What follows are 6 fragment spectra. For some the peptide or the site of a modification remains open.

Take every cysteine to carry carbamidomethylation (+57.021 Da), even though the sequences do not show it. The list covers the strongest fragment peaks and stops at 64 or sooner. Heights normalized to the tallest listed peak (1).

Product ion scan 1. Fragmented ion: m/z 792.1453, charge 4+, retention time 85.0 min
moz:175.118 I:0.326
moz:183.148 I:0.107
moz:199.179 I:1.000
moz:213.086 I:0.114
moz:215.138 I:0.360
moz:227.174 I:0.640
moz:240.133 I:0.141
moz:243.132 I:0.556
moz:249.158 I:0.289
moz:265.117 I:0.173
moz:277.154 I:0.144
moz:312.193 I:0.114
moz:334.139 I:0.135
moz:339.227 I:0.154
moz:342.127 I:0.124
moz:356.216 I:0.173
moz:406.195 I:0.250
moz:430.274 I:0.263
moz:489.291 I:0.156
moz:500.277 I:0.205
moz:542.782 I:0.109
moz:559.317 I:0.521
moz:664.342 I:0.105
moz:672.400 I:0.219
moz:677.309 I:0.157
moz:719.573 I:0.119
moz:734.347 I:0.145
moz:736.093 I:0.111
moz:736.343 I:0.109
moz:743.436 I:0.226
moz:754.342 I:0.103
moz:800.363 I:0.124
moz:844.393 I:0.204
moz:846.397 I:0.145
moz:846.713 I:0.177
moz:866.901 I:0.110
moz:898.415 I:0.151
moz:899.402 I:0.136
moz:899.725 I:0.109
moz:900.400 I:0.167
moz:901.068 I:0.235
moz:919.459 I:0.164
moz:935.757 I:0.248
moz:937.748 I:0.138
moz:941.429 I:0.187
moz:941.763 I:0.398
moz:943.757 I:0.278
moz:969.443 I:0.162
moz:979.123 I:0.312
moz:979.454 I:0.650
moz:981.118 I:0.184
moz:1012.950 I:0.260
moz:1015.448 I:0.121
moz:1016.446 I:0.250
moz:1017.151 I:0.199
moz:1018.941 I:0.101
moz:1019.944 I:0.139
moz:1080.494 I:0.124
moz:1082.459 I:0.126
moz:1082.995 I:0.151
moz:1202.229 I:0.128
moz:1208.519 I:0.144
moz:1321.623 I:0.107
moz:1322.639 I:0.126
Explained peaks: 175.118 y1 +R, 430.274 y4 +LAA, 559.317 y5 +E, 672.400 y6 +I, 743.436 y7 +A, 542.782 y10++ +PDE, 243.132 b2 +EL, 356.216 b3 +L, 215.138 a2, 334.139 AFD internal, 342.127 PDE internal
Likeliest peptide: ELLAFDAPDLDLFHPAEVSPDEAIELAAR picked at isotope +1
Assignment confidence: high, 90%
Competing matches: none in contention
Modified residues: none | Calculated monoisotopic mass: 3163.5714 Da | Bonds covered: 8 of 28 | Neutral mass: 3164.552 Da (M+1 peak)

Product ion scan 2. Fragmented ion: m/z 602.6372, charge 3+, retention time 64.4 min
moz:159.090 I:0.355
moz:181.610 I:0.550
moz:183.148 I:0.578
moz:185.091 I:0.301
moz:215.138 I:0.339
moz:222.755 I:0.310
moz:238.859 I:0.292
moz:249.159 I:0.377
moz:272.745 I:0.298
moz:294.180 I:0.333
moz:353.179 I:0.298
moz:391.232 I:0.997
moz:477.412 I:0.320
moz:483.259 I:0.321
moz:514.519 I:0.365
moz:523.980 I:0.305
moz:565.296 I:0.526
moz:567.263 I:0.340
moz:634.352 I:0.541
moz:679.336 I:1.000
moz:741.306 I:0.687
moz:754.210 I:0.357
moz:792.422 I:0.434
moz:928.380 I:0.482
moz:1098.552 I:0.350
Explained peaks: 294.180 y2 +FK, 391.232 y3 +P, 565.296 y5 +SS, 679.336 y6 +N, 792.422 y7 +I, 185.091 b2 +SP
Likeliest peptide: SPICHLFSAINSSPFK picked at isotope +1
Assignment confidence: high, 90%
Competing matches: none in contention
Modified residues: only the fixed ones | Calculated monoisotopic mass: 1803.8978 Da | Bonds covered: 6 of 15 | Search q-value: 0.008 | Neutral mass: 1804.890 Da (M+1 peak)

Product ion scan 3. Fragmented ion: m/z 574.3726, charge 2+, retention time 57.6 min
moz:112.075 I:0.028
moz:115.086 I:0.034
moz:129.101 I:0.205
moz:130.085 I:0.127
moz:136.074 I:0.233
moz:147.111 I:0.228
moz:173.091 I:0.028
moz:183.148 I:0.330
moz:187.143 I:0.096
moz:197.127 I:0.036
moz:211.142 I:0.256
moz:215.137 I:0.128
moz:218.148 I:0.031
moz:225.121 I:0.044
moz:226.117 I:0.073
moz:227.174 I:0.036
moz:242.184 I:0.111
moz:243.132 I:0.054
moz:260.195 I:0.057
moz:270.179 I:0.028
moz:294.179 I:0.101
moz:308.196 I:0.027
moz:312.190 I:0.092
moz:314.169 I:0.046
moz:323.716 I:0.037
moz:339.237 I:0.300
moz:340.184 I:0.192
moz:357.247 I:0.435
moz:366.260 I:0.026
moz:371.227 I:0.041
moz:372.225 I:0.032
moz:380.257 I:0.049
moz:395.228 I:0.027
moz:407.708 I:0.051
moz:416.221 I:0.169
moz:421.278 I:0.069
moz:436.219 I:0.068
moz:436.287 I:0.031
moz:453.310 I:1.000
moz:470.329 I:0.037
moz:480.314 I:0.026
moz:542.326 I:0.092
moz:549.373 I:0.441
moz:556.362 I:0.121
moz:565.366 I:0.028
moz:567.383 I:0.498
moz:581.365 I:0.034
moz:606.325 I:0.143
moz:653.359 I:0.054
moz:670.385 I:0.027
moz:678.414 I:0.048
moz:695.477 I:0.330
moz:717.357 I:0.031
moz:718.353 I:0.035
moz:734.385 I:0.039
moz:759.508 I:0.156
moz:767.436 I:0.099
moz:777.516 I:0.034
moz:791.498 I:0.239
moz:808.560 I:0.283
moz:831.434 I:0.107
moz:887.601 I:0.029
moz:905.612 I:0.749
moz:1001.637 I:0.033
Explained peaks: 147.111 y1 +K, 260.195 y2 +L, 357.247 y3 +P, 470.329 y4 +L, 567.383 y5 +P, 695.477 y6 +K, 808.560 y7 +L, 905.612 y8 +P, 453.310 y8++, 243.132 b2 +(+27.99)-TL, 340.184 b3 +P, 581.365 b5 +LK, 678.414 b6 +P, 791.498 b7 +L, 1001.637 b9 +PL, 129.101 y1-H2O, 130.085 y1-NH3, 242.184 y2-H2O, 339.237 y3-H2O, 225.121 b2-H2O, 215.137 a2, 312.190 a3, 565.366 precursor-H2O++, 183.148 LP-CO internal, 211.142 LP internal, 308.196 PLP internal, 421.278 PLPL internal, 436.287 PLKP internal, 549.373 PLKPL internal
Likeliest peptide: (+27.99)-TLPLKPLPLK
Assignment confidence: moderate, 75%
Competing matches: T(+27.99)LPLKPLPLK (very low, 15%)
The site of the modification is ambiguous.
Neutral mass: 1146.731 Da

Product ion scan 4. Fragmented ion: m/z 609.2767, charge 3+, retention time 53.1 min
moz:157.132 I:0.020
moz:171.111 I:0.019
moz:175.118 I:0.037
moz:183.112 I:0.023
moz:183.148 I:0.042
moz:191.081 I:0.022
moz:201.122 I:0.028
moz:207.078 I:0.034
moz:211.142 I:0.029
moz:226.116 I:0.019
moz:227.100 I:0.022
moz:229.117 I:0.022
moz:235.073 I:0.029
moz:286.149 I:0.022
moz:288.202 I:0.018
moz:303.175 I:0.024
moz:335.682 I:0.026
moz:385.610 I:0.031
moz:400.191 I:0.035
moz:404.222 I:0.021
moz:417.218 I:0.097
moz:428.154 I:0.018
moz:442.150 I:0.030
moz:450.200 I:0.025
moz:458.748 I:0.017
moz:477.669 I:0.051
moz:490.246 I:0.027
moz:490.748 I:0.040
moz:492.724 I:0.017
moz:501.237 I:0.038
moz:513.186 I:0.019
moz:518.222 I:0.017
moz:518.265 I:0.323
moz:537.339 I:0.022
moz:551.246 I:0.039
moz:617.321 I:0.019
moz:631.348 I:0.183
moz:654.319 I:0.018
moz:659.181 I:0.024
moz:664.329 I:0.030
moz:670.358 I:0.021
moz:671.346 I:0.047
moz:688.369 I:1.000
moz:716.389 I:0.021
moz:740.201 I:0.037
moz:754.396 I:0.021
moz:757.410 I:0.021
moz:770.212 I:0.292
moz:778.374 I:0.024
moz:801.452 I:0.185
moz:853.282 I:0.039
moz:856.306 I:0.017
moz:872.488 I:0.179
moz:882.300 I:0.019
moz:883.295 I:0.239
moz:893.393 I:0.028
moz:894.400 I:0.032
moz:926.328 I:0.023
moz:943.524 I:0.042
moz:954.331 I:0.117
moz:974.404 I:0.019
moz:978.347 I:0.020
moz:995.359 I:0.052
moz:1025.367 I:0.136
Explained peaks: 175.118 y1 +R, 303.175 y2 +Q, 417.218 y3 +N, 518.265 y4 +T, 631.348 y5 +I, 688.369 y6 +G, 801.452 y7 +I, 872.488 y8 +A, 943.524 y9 +A, 770.212 b7, 883.295 b8 +I, 954.331 b9 +A, 1025.367 b10 +A, 286.149 y2-NH3, 400.191 y3-NH3, 501.237 y4-NH3, 670.358 y6-H2O, 671.346 y6-NH3, 335.682 y6-H2O++, 171.111 IG internal, 183.112 IS-H2O internal, 201.122 IS internal
Likeliest peptide: ADISSDQIAAIGITNQR + an iron(III) ion in place of three protons (+52.911 Da) (site open)
Assignment confidence: high, 90%
Competing matches: none in contention
Neutral mass: 1824.808 Da

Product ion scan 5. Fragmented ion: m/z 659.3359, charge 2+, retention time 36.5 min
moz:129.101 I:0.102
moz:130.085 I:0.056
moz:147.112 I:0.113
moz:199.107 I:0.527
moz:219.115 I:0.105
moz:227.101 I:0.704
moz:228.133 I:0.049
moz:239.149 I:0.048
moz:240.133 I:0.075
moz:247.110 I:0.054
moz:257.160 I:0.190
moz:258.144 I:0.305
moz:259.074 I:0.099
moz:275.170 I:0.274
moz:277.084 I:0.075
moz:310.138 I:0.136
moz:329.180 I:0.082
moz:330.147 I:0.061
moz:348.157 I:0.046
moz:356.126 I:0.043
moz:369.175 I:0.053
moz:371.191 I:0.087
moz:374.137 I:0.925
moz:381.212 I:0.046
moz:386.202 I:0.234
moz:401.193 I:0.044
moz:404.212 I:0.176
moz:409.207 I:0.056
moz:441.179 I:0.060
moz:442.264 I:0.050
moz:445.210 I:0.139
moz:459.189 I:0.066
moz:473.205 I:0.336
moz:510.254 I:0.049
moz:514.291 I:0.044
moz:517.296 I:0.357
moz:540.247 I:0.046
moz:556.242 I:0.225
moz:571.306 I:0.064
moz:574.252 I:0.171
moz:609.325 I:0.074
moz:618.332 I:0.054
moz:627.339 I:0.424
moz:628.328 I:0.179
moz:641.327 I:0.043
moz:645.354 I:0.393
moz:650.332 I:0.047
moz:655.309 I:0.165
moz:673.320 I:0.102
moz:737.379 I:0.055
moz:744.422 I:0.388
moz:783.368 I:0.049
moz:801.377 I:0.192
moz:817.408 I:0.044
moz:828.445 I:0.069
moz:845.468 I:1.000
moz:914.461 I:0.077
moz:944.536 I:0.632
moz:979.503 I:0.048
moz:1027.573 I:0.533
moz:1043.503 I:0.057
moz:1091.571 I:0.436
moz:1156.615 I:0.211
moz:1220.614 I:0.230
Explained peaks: 147.112 y1 +K, 275.170 y2 +Q, 404.212 y3 +E, 517.296 y4 +L, 645.354 y5 +Q, 744.422 y6 +V, 845.468 y7 +T, 944.536 y8 +V, 1091.571 y9 +M(+15.99), 1220.614 y10 +E, 227.101 b2 +PE, 374.137 b3 +M(+15.99), 473.205 b4 +V, 574.252 b5 +T, 673.320 b6 +V, 801.377 b7 +Q, 914.461 b8 +L, 1043.503 b9 +E, 129.101 y1-H2O, 130.085 y1-NH3, 257.160 y2-H2O, 258.144 y2-NH3, 386.202 y3-H2O, 627.339 y5-H2O, 628.328 y5-NH3, 828.445 y7-NH3, 1027.573 y9-CH4SO, 1156.615 y10-CH4SO, 310.138 b3-CH4SO, 356.126 b3-H2O, 409.207 b4-CH4SO, 510.254 b5-CH4SO, 556.242 b5-H2O, 609.325 b6-CH4SO, 655.309 b6-H2O, 737.379 b7-CH4SO, 783.368 b7-H2O, 979.503 b9-CH4SO, 199.107 a2, 445.210 a4, 650.332 precursor-H2O++, 219.115 M(+15.99)V-CO internal, 228.133 VQ internal, 247.110 M(+15.99)V internal, 259.074 EM(+15.99)-H2O internal, 277.084 EM(+15.99) internal, 329.180 TVQ internal, 330.147 M(+15.99)VT-H2O internal, 348.157 M(+15.99)VT internal, 371.191 QLE internal, 442.264 TVQL internal
Likeliest peptide: PEM(+15.99)VTVQLEQK
Assignment confidence: very high, 99%
Competing matches: none in contention
Modified residues: oxidation on M3 | Calculated monoisotopic mass: 1316.6646 Da | Precursor error: -5.6 ppm | Bonds covered: 10 of 10 | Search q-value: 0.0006 | Neutral mass: 1316.657 Da | Peptide ends: one end was not made by the enzyme

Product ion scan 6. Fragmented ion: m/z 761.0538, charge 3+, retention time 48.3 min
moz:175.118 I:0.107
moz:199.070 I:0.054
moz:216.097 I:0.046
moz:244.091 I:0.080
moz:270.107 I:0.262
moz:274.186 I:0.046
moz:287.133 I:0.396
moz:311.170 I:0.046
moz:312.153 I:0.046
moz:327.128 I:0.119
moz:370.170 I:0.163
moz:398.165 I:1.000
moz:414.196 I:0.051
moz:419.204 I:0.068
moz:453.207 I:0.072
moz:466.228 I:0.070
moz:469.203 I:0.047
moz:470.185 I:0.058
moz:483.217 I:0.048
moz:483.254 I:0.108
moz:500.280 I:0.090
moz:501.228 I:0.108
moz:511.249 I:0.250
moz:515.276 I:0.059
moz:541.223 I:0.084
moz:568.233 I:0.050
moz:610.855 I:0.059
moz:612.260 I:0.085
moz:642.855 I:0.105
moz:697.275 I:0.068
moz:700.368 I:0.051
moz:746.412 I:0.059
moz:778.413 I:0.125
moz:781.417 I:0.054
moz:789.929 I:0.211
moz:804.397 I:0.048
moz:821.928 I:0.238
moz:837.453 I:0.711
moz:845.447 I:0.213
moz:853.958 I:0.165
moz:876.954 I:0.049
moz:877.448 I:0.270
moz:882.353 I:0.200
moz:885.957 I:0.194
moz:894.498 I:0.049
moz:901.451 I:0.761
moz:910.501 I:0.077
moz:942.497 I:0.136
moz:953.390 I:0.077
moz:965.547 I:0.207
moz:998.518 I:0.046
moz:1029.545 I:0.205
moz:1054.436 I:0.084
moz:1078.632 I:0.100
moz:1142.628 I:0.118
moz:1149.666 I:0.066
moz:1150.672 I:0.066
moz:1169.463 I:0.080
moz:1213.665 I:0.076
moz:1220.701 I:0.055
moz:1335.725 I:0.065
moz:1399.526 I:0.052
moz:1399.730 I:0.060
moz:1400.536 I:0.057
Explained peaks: 175.118 y1 +R, 419.204 y3 +PM(+15.99), 804.397 y7, 901.451 y8 +P, 1029.545 y9 +K, 515.276 y9++, 1142.628 y10 +I, 1213.665 y11 +A, 642.855 y12++ +A, 1399.730 y13 +D, 700.368 y13++, 778.413 y15++ +GV, 821.928 y16++ +S, 885.957 y17++ +Q, 942.497 y18++ +I, 270.107 b3 +(+26.02)-AGD, 398.165 b4 +Q, 511.249 b5 +I, 837.453 y8-CH4SO, 965.547 y9-CH4SO, 1078.632 y10-CH4SO, 1149.666 y11-CH4SO, 1220.701 y12-CH4SO, 610.855 y12-CH4SO++, 1335.725 y13-CH4SO, 746.412 y15-CH4SO++, 789.929 y16-CH4SO++, 853.958 y17-CH4SO++, 876.954 y17-H2O++, 877.448 y17-NH3++, 910.501 y18-CH4SO++, 370.170 a4, 483.254 a5, 216.097 QS internal, 244.091 DQ internal, 414.196 GDQI internal, 1150.672 y11-CH4SO 13C
Likeliest peptide: (+26.02)-AGDQIQSGVDAAIKPGNTLPM(+15.99)R
Assignment confidence: moderate, 80%
Competing matches: none in contention
Neutral mass: 2280.140 Da

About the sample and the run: The proteins were cleaved with trypsin. The fragmentation method was HCD, and the measurements were made on Orbitrap Fusion Lumos.